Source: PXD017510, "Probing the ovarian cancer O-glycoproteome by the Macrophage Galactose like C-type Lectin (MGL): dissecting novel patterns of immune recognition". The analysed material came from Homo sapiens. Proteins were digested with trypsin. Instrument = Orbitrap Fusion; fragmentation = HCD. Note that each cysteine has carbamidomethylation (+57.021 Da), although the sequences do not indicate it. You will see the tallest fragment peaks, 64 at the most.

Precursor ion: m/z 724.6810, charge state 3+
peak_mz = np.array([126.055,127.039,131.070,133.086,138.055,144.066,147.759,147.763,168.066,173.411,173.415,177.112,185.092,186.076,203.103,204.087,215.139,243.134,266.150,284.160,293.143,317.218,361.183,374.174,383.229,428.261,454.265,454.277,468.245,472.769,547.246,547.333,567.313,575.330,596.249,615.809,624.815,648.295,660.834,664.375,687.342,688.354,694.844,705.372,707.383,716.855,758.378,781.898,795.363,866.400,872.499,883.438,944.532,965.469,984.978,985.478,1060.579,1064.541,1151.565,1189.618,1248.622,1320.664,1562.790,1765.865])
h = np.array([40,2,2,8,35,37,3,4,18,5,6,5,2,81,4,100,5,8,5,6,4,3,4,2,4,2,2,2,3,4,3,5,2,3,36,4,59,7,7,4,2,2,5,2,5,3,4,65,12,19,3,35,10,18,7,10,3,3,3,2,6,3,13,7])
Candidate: IEMESTFSLAHGLK with O-linked sugar of composition HexNAc3 (+609.238 Da) (unlocalised)
Conf.: probable, 90%
Peak annotations: 138.055 = HexNAc fragment oxonium, 144.066 = HexNAc fragment oxonium, 168.066 = HexNAc-2H2O oxonium, 186.076 = HexNAc-H2O oxonium, 204.087 = HexNAc oxonium, 215.139 = a2, 243.134 = b2, 317.218 = y3, 374.174 = b3, 454.277 = y4, 660.834 = y12^2+, 781.898 = Y0^2+, 872.499 = y8, 883.438 = Y1^2+, 1060.579 = y10, 1189.618 = y11, 1320.664 = y12, 1562.790 = Y0, 1765.865 = Y1